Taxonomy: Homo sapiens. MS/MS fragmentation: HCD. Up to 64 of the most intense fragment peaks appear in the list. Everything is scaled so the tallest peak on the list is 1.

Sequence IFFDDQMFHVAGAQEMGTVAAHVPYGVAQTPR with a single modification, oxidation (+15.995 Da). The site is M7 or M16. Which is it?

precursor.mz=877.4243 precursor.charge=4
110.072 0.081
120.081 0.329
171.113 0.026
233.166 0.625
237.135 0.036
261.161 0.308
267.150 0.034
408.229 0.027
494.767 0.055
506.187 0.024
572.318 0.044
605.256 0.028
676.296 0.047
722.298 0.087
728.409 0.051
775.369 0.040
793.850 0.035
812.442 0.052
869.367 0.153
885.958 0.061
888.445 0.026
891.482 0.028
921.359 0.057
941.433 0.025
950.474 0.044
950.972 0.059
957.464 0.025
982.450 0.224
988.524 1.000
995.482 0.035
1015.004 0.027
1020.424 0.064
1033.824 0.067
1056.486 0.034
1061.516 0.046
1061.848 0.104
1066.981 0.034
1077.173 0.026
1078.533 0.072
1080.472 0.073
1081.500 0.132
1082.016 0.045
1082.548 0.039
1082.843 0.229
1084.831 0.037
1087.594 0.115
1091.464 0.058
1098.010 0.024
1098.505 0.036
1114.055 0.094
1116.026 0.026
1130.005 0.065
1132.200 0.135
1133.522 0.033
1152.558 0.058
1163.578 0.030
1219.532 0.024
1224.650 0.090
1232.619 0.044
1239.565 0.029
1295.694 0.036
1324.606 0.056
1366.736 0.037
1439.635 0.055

Ion evidence (y17(2+) at 885.958, y21(2+) at 1078.533 and y22(2+) at 1114.055) fits M16, not M7. site: M16 | peptide: IFFDDQMFHVAGAQEM[Oxidation]GTVAAHVPYGVAQTPR.

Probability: 99%
Matched peaks:
immonium H: 110.072
immonium F: 120.081
VA internal: 171.113
a2: 233.166
HV internal: 237.135
b2: 261.161
b3: 408.229
y9(2+): 494.767
FDDQ internal: 506.187
y5: 572.318
y7: 728.409
y16(2+): 812.442
y17(2+): 885.958
y8: 891.482
y18(2+): 950.474
y18(2+) 13C: 950.972
y9: 988.524
y28(3+): 995.482
y29(3+): 1033.824
y21(2+): 1078.533
y30(3+): 1082.843
y10: 1087.594
y22(2+): 1114.055
y23(2+): 1163.578
y11: 1224.650
y12: 1295.694
y13: 1366.736